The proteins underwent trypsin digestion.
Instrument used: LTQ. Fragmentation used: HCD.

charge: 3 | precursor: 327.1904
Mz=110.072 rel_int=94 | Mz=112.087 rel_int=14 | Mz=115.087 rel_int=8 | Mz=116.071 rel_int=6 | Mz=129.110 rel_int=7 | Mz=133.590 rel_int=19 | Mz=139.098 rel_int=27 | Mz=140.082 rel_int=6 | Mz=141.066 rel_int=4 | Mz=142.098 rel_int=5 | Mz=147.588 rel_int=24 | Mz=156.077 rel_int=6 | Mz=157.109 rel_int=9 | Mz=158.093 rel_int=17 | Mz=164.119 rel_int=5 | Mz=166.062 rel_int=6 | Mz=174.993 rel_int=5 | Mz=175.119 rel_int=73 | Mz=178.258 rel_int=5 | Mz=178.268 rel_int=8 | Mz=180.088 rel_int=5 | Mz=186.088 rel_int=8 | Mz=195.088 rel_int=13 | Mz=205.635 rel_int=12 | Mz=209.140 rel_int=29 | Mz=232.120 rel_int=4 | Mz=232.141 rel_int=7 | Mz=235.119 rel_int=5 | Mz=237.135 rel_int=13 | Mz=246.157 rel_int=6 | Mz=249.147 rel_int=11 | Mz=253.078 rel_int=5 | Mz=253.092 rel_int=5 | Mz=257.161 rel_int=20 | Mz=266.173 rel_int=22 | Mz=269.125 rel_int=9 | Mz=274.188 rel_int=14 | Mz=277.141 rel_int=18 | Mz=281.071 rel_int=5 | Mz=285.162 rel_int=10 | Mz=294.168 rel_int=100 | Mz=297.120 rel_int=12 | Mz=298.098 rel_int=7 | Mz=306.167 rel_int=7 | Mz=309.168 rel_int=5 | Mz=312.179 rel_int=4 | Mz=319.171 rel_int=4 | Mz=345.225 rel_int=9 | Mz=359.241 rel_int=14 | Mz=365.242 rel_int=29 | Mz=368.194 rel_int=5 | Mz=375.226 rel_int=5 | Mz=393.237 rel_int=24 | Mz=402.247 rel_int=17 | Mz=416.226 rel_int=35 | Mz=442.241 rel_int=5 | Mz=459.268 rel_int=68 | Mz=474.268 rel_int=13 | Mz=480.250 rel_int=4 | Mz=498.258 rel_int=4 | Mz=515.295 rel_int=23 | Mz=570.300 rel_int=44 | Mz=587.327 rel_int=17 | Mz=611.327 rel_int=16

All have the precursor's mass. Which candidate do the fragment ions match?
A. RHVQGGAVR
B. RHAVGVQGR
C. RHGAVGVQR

Select A (RHVQGGAVR). Matching b and y ions: 9 for A, 5 for B and 5 for C.

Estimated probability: 99%
Identified fragments: immonium H 110.072 | immonium R-NH3 112.087 | b2^2+ 147.588 | y1-H2O 157.109 | y1-NH3 158.093 | y1 175.119 | internal-QG 186.088 | internal-HV-CO 209.140 | internal-HV 237.135 | y2-NH3 257.161 | a2 266.173 | y2 274.188 | b2-NH3 277.141 | b2 294.168 | b6-H2O^2+ 309.168 | y3 345.225 | a3 365.242 | b3-H2O 375.226 | b3 393.237 | y4 402.247 | y5-NH3 442.241 | y5 459.268 | y6-NH3 570.300 | y6 587.327